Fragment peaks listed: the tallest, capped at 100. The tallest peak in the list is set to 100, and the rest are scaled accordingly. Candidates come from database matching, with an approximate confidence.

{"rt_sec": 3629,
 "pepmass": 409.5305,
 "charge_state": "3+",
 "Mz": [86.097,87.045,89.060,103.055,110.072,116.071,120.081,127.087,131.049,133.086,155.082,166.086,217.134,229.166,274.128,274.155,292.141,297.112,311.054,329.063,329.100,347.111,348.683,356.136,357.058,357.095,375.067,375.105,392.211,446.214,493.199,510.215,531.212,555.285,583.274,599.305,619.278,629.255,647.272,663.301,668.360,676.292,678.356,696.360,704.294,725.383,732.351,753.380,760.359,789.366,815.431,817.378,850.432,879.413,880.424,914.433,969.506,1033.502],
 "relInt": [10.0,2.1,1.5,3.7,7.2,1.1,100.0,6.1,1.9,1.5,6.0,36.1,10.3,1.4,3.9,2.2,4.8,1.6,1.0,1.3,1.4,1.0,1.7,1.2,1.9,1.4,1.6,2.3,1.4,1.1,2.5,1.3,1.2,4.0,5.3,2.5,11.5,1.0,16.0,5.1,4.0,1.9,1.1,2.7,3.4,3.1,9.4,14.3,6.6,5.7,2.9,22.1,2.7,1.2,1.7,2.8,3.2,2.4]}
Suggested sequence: GPHM[Oxidation]AHLGPFF
Assignment confidence: 99%
Calculated mass: 1225.5702 Da
Share of listed intensity explained: 73%
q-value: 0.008
Protein match: Enamelin (ENAM, Q9NRM1)
Stretches of unproven order: G1-P2, M4-A5
Fragment annotation: immonium L/I 86.097, immonium H 110.072, immonium F 120.081, a2 127.087, b2 155.082, y1 166.086, b3-H2O 274.128, b3 292.141, int(HM[Oxidation]A) 356.136, b5-CH4SO 446.214, int(HM[Oxidation]AH) 493.199, b5 510.215, b6-CH4SO 583.274, a6 619.278, b6 647.272, b7-CH4SO 696.360, b8-CH4SO 753.380, b7 760.359, b8 817.378, b9-CH4SO 850.432, b9 914.433

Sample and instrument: Sample source (organism): Homo sapiens. Sample details: material: tooth enamel (archaeological remains). Proteolytic digestion was not part of the sample preparation. Analysis was carried out on Q Exactive.